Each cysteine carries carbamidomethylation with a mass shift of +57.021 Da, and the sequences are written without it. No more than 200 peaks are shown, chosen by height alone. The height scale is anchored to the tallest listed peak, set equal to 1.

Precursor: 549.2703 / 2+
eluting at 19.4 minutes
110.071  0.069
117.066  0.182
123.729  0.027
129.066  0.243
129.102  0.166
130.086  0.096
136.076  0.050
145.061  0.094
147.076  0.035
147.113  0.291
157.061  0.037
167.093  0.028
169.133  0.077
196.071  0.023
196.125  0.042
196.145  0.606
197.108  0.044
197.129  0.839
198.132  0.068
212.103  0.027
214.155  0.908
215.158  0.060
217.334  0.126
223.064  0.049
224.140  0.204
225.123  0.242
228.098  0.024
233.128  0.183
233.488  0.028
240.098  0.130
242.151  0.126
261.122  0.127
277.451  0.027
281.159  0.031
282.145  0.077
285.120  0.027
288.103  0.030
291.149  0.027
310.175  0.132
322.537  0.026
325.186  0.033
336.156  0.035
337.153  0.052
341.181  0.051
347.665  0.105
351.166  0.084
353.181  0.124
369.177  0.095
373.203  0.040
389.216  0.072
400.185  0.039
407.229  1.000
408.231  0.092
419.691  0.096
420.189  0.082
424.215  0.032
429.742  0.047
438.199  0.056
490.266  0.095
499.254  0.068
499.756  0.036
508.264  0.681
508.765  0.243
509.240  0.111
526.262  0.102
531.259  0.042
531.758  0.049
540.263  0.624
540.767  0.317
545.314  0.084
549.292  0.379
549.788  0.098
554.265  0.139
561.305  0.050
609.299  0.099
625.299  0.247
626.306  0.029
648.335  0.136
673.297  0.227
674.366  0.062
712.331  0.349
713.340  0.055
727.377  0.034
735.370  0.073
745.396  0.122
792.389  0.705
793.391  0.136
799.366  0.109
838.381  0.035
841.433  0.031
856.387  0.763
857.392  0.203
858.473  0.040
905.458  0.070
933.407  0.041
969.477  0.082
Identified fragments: 147.113 = y1 +K | 310.175 = y2 +Y | 407.229 = y3 +P | 554.265 = y4 +M(+15.99) | 625.299 = y5 +A | 712.331 = y6 +S | 799.366 = y7 +S | 400.185 = y7(2+) | 856.387 = y8 +G | 969.477 = y9 +I | 242.151 = b2 +QI | 129.102 = y1-H2O | 130.086 = y1-NH3 | 389.216 = y3-H2O | 490.266 = y4-CH4SO | 561.305 = y5-CH4SO | 648.335 = y6-CH4SO | 347.665 = y6-H2O(2+) | 735.370 = y7-CH4SO | 792.389 = y8-CH4SO | 838.381 = y8-H2O | 419.691 = y8-H2O(2+) | 224.140 = b2-H2O | 225.123 = b2-NH3 | 281.159 = b3-H2O | 282.145 = b3-NH3 | 369.177 = b4-NH3 | 526.262 = b6-H2O | 673.297 = b7-H2O | 933.407 = b9-H2O | 214.155 = a2 | 540.263 = precursor-H2O(2+) | 117.066 = int GS-CO | 145.061 = int GS | 233.128 = int PY-CO | 261.122 = int PY | 136.076 = immonium Y | 215.158 = a2 13C | 408.231 = y3 13C | 420.189 = y8-H2O(2+) 13C | 540.767 = precursor-H2O(2+) 13C | 626.306 = y5 13C | 713.340 = y6 13C | 793.391 = y8-CH4SO 13C | 857.392 = y8 13C
Proposed sequence: QIGSSAM(+15.99)PYK
How sure: secure, 99%
Chemical formula: C47H76N12O16S | Calculated mass: 1096.5223 Da | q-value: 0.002 | Observed mass: 1096.526 Da | Cleavage: one end was not made by the enzyme

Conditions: The sample was prepared from Homo sapiens. Protease used: trypsin. Instrument used: Q Exactive. Fragmentation used: HCD.